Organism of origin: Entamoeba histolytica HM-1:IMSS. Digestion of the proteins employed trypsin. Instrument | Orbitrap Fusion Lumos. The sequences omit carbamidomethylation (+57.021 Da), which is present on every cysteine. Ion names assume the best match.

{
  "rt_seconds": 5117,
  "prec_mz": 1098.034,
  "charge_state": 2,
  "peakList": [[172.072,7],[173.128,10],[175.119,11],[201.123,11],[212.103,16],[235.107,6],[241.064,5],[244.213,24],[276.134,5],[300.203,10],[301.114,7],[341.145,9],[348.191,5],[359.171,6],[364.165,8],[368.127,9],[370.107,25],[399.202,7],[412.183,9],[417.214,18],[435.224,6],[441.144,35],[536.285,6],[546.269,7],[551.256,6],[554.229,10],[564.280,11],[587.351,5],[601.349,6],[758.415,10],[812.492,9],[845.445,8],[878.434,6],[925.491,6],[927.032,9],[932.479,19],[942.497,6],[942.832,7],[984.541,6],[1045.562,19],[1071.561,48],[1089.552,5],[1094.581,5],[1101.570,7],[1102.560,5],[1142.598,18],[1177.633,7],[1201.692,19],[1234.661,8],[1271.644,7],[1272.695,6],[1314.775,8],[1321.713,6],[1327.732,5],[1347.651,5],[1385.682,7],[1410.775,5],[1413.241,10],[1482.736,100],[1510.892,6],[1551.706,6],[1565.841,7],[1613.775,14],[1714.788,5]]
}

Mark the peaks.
{"y(1)": 175.119, "y(5)": 587.351, "y(10)": 1071.561, "y(10)(2+)": 536.285, "y(11)": 1142.598, "y(12)": 1271.644, "y(13)": 1385.682, "y(14)": 1482.736, "y(15)": 1613.775, "b(2)": 201.123, "b(3)": 348.191, "b(4)": 435.224, "b(4)-H2O": 417.214, "b(5)-H2O": 564.280, "a(2)": 173.128, "int(PNE)": 341.145, "int(PNEA)": 412.183}

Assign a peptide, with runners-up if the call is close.
SIFSFMPNEAPCAGVAEVLR (very strong, 99%)

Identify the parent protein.
Uncharacterized protein (EHI_137110, C4M5Y9), residues 118 to 137.

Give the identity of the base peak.
Peak m/z 1482.736 -> y(14): the last 14 residues (PNEAPCAGVAEVLR), charge 1+.

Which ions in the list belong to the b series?
b2, b3 and b4.